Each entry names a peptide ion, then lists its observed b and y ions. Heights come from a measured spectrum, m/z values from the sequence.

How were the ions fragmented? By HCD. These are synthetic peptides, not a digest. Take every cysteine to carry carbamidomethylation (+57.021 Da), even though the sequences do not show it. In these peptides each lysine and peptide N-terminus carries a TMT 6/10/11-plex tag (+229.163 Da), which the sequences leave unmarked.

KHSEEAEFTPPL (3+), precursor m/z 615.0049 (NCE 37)
mz: 229.155; i: 659; annotation: y2
mz: 294.218; i: 10; annotation: b1++
mz: 326.207; i: 749; annotation: y3
mz: 362.747; i: 50; annotation: b2++
mz: 406.263; i: 50; annotation: b3++
mz: 470.784; i: 140; annotation: b4++
mz: 535.306; i: 390; annotation: b5++
mz: 570.824; i: 370; annotation: b6++
mz: 587.428; i: 40; annotation: b1
mz: 635.346; i: 999; annotation: b7++
mz: 708.880; i: 230; annotation: b8++
mz: 724.487; i: 10; annotation: b2
mz: 759.404; i: 30; annotation: b9++
mz: 1069.604; i: 10; annotation: b5

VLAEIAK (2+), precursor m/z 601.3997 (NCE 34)
mz: 329.239; i: 999; annotation: b1
mz: 376.276; i: 390; annotation: y1
mz: 442.323; i: 609; annotation: b2
mz: 447.313; i: 519; annotation: y2
mz: 513.360; i: 360; annotation: b3
mz: 560.397; i: 440; annotation: y3
mz: 642.402; i: 599; annotation: b4
mz: 689.440; i: 370; annotation: y4
mz: 755.486; i: 330; annotation: b5
mz: 760.477; i: 569; annotation: y5
mz: 826.524; i: 200; annotation: b6
mz: 873.561; i: 799; annotation: y6

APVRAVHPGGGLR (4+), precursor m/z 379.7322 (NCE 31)
mz: 175.119; i: 90; annotation: y1
mz: 278.664; i: 669; annotation: y6++
mz: 301.207; i: 120; annotation: b1
mz: 320.870; i: 20; annotation: b7+++
mz: 327.218; i: 130; annotation: b4++
mz: 345.224; i: 20; annotation: y3
mz: 362.737; i: 110; annotation: b5++
mz: 372.228; i: 10; annotation: b9+++
mz: 402.246; i: 210; annotation: y4
mz: 405.907; i: 10; annotation: y12+++
mz: 410.242; i: 10; annotation: b11+++
mz: 412.271; i: 300; annotation: b6++
mz: 459.267; i: 999; annotation: y5
mz: 480.801; i: 689; annotation: b7++
mz: 497.328; i: 20; annotation: b3
mz: 556.320; i: 190; annotation: y6
mz: 608.357; i: 20; annotation: y12++
mz: 614.859; i: 10; annotation: b11++
mz: 724.467; i: 10; annotation: b5
mz: 823.535; i: 80; annotation: b6